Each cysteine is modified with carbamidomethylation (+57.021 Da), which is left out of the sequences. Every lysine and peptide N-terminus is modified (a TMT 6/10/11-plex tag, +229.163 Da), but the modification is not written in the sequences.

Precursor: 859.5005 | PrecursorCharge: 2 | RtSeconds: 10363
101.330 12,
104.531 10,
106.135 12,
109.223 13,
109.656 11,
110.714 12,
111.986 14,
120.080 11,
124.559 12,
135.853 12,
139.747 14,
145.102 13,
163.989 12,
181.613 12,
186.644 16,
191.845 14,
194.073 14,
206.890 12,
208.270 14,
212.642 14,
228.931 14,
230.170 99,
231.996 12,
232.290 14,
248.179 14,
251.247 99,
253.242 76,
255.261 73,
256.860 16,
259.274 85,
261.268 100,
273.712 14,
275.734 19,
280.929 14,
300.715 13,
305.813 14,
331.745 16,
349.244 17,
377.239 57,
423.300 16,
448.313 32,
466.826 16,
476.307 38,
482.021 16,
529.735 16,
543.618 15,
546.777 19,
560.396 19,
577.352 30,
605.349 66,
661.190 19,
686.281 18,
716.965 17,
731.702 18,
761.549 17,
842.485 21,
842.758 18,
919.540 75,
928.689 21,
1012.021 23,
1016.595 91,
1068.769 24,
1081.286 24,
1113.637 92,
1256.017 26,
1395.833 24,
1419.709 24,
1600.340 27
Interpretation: FVEPPPFDLAK
Match confidence: high
PTMs: only the fixed ones
Chemical formula: C78[13C]8H130N14[15N]2O20
Monoisotopic mass: 1716.9856 Da
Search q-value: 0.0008
Protein match: Dynein axonemal heavy chain 7 (MGAL_10B016039, A0A8B6FCI2)
Location: 3390-3400
Protein's organism: Mytilus galloprovincialis
Order not fixed by the main ion series: P6-D8, L9-K11
Labelled peaks: imm F at 120.080 | whole tag at 230.170 | a1 at 349.244 | b1 at 377.239 | a2 at 448.313 | b2 at 476.307 | y3 at 560.396 | a3 at 577.352 | b3 at 605.349 | y6 at 919.540 | y7 at 1016.595

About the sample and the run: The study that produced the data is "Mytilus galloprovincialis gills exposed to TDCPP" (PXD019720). The origin of the sample is Mytilus galloprovincialis. Conditions of this sample: run type: fraction series; material: gills; mixed conditions: control, solvent control (acetone) and TDCPP 10 µg/L at 7 and 28 days; extract: high pH reversed-phase peptide fraction; fraction: fraction 6. Peptides were generated by digestion with trypsin. These spectra were measured on LTQ Orbitrap Elite.